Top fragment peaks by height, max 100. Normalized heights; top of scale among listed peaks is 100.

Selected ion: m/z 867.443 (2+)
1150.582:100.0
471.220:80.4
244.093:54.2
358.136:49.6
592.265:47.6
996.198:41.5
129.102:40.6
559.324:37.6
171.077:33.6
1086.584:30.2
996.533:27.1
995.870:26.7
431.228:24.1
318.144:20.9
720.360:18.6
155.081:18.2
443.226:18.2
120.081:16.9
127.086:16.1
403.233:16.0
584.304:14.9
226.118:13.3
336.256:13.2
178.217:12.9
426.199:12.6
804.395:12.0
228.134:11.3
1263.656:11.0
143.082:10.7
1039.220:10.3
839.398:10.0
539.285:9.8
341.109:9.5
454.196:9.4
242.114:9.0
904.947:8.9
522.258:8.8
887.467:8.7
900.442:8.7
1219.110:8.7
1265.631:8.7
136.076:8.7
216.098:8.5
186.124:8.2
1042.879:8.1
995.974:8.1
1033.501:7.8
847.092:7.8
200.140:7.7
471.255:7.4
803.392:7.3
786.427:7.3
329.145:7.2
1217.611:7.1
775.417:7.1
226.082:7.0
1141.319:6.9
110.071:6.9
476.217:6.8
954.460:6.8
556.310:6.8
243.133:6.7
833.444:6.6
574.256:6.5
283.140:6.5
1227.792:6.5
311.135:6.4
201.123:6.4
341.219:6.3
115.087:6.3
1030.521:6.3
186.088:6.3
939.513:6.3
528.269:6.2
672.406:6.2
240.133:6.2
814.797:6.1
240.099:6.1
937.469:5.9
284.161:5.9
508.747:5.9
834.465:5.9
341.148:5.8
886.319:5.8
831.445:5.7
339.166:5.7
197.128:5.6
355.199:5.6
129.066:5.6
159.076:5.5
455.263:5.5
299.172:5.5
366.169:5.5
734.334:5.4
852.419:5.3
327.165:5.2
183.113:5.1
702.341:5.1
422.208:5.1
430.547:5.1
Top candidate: NENLLPGYLKPETM[Oxidation]V (prob. 0.99)
Modified residues: oxidation on M14; Theoretical neutral mass: 1732.8706 Da; Matched intensity: 45%; Protein match: Serine beta-lactamase-like protein LACTB, mitochondrial (LACTB, P83111); Neutral mass: 1732.871 Da; Order taken from the database: N1-E2, P6-Y8, P11-E12, T13-V15
Fragment ions: 136.076 is imm Y, 201.123 is y2-CH4SO+, 216.098 is a2+, 226.082 is b2-H2O+, 244.093 is b2+, 318.144 is PGY internal, 341.109 is b3-NH3+, 341.219 is NLL internal, 355.199 is KPE internal, 358.136 is b3+, 366.169 is y3+, 431.228 is LPGY internal, 443.226 is a4+, 454.196 is b4-NH3+, 471.220 is b4+, 528.269 is y5-CH4SO+, 556.310 is a5+, 559.324 is PGYLK internal, 574.256 is y5-H2O+, 584.304 is b5+, 592.265 is y5+, 720.360 is y6+, 833.444 is y7+, 1086.584 is y10-CH4SO+, 1150.582 is y10+, 1263.656 is y11+

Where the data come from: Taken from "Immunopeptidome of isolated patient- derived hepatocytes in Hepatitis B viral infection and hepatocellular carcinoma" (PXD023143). Species of origin: Homo sapiens. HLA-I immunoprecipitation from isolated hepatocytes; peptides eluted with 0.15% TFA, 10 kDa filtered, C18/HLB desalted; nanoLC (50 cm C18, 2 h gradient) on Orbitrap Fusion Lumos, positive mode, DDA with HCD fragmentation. Conditions of this sample: extract: HLA-I bound peptides (immunoprecipitation). Measurement was carried out with no protease digestion. Instrument used: Orbitrap Fusion Lumos. Fragmentation used: HCD.